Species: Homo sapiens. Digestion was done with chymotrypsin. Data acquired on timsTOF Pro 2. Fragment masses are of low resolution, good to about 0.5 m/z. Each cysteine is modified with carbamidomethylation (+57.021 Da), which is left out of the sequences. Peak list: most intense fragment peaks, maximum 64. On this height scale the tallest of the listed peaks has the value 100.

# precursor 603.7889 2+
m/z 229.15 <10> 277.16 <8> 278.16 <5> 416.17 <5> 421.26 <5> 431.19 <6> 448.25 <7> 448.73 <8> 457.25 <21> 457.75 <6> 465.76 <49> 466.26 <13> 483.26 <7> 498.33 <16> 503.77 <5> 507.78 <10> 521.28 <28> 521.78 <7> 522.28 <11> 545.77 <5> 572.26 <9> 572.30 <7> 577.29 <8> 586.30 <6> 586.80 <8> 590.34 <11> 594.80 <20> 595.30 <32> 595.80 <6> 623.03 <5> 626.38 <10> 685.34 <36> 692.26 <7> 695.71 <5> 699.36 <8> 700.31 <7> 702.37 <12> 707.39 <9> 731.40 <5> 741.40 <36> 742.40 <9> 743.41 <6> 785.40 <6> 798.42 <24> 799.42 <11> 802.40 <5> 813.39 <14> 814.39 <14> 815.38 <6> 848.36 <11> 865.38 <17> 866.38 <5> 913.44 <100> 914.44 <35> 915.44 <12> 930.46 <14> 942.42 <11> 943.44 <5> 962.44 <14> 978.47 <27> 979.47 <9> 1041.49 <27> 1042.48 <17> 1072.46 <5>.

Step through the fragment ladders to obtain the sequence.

Precursor at m/z 603.7889 and 2+, hence neutral mass 1205.563 Da.

Stepping through the y ions from the C-terminus, beginning from water plus a proton (19.018):
y 466.26: +447.24 = an unassigned stretch
y 865.38: +399.12 = an unassigned stretch
y 978.47: +113.09 = L/I
From the end of the y ladder to the whole peptide (MH+): 228.10 = possibly D + L/I, or E + V, or M + P, or N + N

b ions read from the N-terminal end; the starting point is a proton (1.007):
b2 229.15: +228.14 = possibly D + L/I, or E + V, or M + P, or N + N
b4 498.33: +269.18 = possibly L/I + R
b5 626.38: +128.05 = K/Q
b6 741.40: +115.02 = D
b7 798.42: +57.02 = G
b8 913.44: +115.02 = D
b9 1041.49: +128.05 = K/Q
From: last b ion; to: whole peptide (MH+ - H2O); difference: 147.07 = F

Between the cleavages of b 498.33 and y 865.38, by the precursor mass: 156.13 = R

What the steps support is (228.14 Da)LR(K/Q)DGD(K/Q)F; they leave the rest open. Leu and Ile weigh the same, so both are written L.

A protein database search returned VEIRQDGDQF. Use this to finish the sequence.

228.14 Da is VE, whose residues add up to 228.111.
Calculated mass 1205.568 Da; observed 1205.563 Da.

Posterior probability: 99%
Explained peaks:
913.44,b8
741.40,b6
914.44,b8 iso1
521.28,b9^2
1041.49,b9
978.47,y8
798.42,b7
457.25,b8^2
594.80,parent-H2O^2
1042.48,b9 iso1
865.38,y7
498.33,b4
466.26,y4
799.42,b7 iso1
848.36,y7-NH3
229.15,b2
626.38,b5
742.40,b6 iso1
979.47,y8 iso1
277.16,y2-NH3
692.26,y6-NH3
866.38,y7 iso1